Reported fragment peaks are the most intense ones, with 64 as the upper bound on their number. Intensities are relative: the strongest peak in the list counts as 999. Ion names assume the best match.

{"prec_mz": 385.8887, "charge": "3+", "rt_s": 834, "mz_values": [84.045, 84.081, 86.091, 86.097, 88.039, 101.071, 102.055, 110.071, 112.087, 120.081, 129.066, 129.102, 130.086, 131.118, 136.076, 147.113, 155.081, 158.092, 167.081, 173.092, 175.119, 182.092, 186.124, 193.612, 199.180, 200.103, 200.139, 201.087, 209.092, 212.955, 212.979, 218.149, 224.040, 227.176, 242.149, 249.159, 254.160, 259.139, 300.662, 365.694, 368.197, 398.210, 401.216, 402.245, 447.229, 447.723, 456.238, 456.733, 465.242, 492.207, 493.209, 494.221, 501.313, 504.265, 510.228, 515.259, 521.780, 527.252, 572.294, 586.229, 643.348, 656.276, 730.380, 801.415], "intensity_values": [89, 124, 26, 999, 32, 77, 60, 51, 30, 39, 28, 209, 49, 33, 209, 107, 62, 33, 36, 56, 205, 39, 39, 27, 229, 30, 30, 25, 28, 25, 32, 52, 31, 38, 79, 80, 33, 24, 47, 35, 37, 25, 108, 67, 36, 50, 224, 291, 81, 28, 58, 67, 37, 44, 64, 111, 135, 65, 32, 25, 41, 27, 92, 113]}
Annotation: y1 +R at 175.119; y3²⁺ +PN at 193.612; y4 +E at 515.259; y5 +K at 643.348; y6 +S at 730.380; y6²⁺ at 365.694; y7 +A at 801.415; y7²⁺ at 401.216; y8²⁺ +Q at 465.242; y9²⁺ +L at 521.780; b2 +IL at 227.176; y1-NH3 at 158.092; y8-H2O²⁺ at 456.238; y8-NH3²⁺ at 456.733; a2 at 199.180; int QA at 200.103; int LQ at 242.149; imm E-H2O at 84.045; imm K-NH3 at 84.081; imm L/I at 86.097; imm Q at 101.071; imm E at 102.055; imm R-NH3 at 112.087
Shortlist:
- ILQASKEPNR (confidence 0.98)
Modified residues: none; Molecular formula: C49H86N16O16; Calculated monoisotopic mass: 1154.6408 Da; Precursor error: +3.0 ppm; Matched intensity: 61%; Backbone bonds with an ion: 8 of 9; Source protein: Low-density lipoprotein receptor-related protein 2 (LRP2, F1N6H1); Residues: 2296-2305; Precursor neutral mass: 1154.644 Da
Probable second peptide in the scan: RPSGEQVQVR, 3+, precursor 385.88. Ions: b2 at 254.160; b4 at 398.210; y3 at 402.245; y4 at 501.313; b5 at 527.252

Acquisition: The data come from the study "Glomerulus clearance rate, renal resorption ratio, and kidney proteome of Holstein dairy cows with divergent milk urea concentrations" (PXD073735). The sample material stems from Bos taurus. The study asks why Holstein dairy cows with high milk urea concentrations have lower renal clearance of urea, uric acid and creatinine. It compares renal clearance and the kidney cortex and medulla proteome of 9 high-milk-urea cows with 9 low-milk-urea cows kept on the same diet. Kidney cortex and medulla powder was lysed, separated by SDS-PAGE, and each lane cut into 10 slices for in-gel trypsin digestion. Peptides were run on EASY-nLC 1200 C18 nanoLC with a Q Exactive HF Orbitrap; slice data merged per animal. Sample details: strain: German Holstein; material: kidney cortex and medulla; medium: total mixed ration, 15% crude protein. The protease used was trypsin. Measurements were performed with Q Exactive HF as the instrument.